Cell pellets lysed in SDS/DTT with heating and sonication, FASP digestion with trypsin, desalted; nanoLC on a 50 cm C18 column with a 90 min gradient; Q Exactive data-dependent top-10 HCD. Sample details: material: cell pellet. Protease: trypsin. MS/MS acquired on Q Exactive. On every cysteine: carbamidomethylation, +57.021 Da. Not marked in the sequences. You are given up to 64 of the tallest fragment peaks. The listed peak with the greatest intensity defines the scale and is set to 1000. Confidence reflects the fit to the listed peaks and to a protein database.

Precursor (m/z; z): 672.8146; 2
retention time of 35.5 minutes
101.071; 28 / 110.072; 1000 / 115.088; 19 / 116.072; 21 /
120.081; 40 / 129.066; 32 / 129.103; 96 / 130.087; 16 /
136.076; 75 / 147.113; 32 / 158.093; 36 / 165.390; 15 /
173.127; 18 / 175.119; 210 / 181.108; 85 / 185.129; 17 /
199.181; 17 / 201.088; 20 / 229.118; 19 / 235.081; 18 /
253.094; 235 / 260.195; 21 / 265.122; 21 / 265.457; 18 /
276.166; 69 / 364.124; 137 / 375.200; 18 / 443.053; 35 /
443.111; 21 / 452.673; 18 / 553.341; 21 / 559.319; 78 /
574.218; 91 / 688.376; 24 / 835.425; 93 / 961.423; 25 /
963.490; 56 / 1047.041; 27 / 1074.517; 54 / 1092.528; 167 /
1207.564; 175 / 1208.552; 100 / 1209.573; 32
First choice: HDEQFEALAER
Probability correct: 99%
Alternative assignments: none in contention
Modifications: none | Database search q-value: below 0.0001 | Protein match: Helix-turn-helix domain-containing protein (FUT82_01315, A0AAE6IRB6) | Protein positions: 105-115 | Neutral mass: 1343.615 Da | Residues whose order the peaks leave open: F5-E6, A7-L8, A9-E10
Peak identities: 101.07 Q immonium, 110.07 H immonium, 120.08 F immonium, 158.09 y1-NH3, 175.12 y1, 185.13 internal AL, 201.09 internal EA, 235.08 b2-H2O, 253.09 b2, 364.12 b3-H2O, 375.20 y3, 559.32 y5, 835.43 y7, 963.49 y8, 1074.52 y9-H2O, 1092.53 y9, 1207.56 y10